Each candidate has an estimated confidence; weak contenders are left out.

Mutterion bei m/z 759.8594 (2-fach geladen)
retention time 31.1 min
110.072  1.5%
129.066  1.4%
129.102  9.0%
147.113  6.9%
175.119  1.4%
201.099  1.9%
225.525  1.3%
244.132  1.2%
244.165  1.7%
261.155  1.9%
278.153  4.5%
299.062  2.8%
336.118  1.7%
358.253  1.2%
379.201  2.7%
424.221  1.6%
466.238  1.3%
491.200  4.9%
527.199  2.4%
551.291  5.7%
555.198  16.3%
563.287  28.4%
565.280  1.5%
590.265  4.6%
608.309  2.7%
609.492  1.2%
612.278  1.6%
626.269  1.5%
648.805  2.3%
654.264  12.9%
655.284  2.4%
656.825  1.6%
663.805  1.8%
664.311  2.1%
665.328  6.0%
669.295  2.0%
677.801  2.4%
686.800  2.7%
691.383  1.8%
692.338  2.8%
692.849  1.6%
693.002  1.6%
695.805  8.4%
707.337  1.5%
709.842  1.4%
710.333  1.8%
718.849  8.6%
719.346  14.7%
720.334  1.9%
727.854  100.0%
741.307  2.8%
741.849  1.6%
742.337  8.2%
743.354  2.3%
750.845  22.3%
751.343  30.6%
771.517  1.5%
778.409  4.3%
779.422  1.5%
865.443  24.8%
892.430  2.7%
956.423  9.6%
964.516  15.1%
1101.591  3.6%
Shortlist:
* (+42.01)-M(+15.99)NNHVSSKPSTMK: 99%
Formula: C61H103N19O22S2
Mass error: +5.0 ppm
Bond coverage: 12 of 12
Protein: Fatty acid CoA ligase Acsl3 (ACSL3, O95573)
Residues: 1-13
Taxon: Homo sapiens
Neutral mass: 1517.704 Da
Stretches of unproven order: none
Peak assignments: immonium H 110.072, y1-H2O 129.102, y1 147.113, y2 278.153, y3 379.201, y8-H2O++ 424.221, y4 466.238, b4-CH4SO 491.200, a4 527.199, y10++ 551.291, b4 555.198, y5 563.287, b5-CH4SO 590.265, y11++ 608.309, b11-H2O++ 612.278, a5 626.269, b5 654.264, y12-NH3++ 656.825, y12++ 665.328, b12-H2O++ 677.801, b12++ 686.800, y6 691.383, precursor-CH4SO++ 727.854, b6 741.307, precursor-H2O++ 750.845, precursor-NH3++ 751.343, y7 778.409, y8 865.443, b8-CH4SO 892.430, b8 956.423, y9 964.516, y10 1101.591

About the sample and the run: The sample material stems from Homo sapiens. Fragment ions were generated by HCD.